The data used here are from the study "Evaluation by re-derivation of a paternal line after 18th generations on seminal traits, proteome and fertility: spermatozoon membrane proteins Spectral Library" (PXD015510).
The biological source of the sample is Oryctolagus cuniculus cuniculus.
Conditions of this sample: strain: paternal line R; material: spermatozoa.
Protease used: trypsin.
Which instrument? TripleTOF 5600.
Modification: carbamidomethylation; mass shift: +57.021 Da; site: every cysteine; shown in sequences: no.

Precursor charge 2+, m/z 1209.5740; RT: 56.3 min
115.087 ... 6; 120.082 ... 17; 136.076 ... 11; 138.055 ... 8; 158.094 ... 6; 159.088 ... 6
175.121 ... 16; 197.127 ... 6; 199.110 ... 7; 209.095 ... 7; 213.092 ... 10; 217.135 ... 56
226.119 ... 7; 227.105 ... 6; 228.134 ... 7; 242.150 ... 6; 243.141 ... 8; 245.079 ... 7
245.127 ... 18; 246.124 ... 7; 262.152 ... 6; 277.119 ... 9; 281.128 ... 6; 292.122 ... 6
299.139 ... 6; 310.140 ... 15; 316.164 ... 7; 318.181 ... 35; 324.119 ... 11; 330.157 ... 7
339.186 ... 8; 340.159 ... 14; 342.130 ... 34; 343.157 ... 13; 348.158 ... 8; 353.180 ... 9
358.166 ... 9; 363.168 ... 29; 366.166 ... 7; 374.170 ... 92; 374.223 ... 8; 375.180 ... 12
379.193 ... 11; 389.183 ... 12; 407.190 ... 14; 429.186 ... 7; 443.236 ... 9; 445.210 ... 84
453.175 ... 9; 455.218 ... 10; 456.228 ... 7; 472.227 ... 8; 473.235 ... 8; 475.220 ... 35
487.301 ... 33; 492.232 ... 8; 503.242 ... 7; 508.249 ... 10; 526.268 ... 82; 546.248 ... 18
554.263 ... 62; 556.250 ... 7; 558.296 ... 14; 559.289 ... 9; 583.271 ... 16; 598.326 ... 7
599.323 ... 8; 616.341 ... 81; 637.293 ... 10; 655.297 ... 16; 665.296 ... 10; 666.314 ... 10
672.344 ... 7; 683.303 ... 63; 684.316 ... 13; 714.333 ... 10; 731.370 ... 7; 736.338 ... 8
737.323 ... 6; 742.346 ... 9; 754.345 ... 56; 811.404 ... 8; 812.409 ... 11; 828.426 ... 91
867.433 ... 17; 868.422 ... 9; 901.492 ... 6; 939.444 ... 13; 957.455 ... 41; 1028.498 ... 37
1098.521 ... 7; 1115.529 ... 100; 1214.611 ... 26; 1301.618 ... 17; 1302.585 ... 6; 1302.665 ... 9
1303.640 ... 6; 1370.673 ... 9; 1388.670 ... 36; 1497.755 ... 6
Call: (-17.03)-QPTPFEALYSSVSAEPDELQAR
ID confidence: secure, 99%
Elemental formula: C107H160N26O38
Monoisotopic mass: 2417.1387 Da
Error: -2.2 ppm
Explained intensity: 74%
Cleavages seen: 18 of 21
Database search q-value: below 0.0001
Protein: CUB domain-containing protein (LOC103351441, A0A5F9C668)
Species: Oryctolagus cuniculus
Marked peaks: 120.08 = immonium F, 136.08 = immonium Y, 158.09 = y(1)-NH3, 175.12 = y(1), 199.11 = int(PT), 209.10 = b(2), 217.14 = int(PF-CO), 227.11 = int(EP), 242.15 = int(LQ), 245.08 = int(DE), 245.13 = int(PF), 277.12 = int(FE), 310.14 = b(3), 324.12 = int(EPD-H2O), 342.13 = int(EPD), 348.16 = int(FEA), 374.17 = int(PFE), 389.18 = b(4)-H2O, 407.19 = b(4), 445.21 = int(PFEA), 455.22 = int(PDEL), 475.22 = int(TPFE), 487.30 = y(4), 526.27 = a(5), 554.26 = b(5), 558.30 = int(PFEAL), 583.27 = int(PDELQ), 598.33 = y(5)-H2O, 599.32 = y(5)-NH3, 616.34 = y(5), 665.30 = b(6)-H2O, 683.30 = b(6), 714.33 = y(6)-NH3, 731.37 = y(6), 736.34 = b(7)-H2O, 737.32 = b(7)-NH3, 754.35 = b(7), 811.40 = y(7)-NH3, 828.43 = y(7), 867.43 = b(8), 868.42 = y(16)²⁺, 939.44 = y(8)-H2O, 957.46 = y(8), 1028.50 = y(9), 1098.52 = y(10)-NH3, 1115.53 = y(10), 1214.61 = y(11), 1301.62 = y(12), 1303.64 = b(12), 1370.67 = y(13)-H2O, 1388.67 = y(13)